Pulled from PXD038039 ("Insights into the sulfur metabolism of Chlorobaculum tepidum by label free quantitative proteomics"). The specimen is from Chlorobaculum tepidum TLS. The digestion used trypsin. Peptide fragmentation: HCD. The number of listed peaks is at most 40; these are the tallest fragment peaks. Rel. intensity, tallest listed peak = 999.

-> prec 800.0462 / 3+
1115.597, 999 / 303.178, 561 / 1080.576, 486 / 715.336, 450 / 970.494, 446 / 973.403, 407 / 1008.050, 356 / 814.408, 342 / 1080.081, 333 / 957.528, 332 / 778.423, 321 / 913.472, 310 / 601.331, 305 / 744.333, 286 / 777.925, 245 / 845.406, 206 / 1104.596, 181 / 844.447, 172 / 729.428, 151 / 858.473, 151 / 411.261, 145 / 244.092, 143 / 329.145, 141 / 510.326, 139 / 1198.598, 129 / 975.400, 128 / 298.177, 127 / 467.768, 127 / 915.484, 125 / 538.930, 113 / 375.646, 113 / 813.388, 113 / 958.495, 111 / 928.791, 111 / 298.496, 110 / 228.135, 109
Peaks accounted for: y2 = 303.178, y5 = 744.333, y7 = 973.403, b7 = 715.336, b8 = 814.408, b9 = 913.472, b10 = 970.494, b12 = 1198.598
Proposed peptides:
  LASRGDDVVGIDNINDYYDQR | 0.90
Modifications: none; Formula: C101H156N30O38; Calculated monoisotopic mass: 2397.1197 Da; Mass error: -1.2 ppm; Intensity explained: 32%; Bonds covered: 8 of 20; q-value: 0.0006; Organism: Chlorobaculum tepidum; Observed mass: 2397.117 Da; Stretches of unproven order: L1-D7, I11-D12, N13-I14, N15-D16, Y17-D19, Q20-R21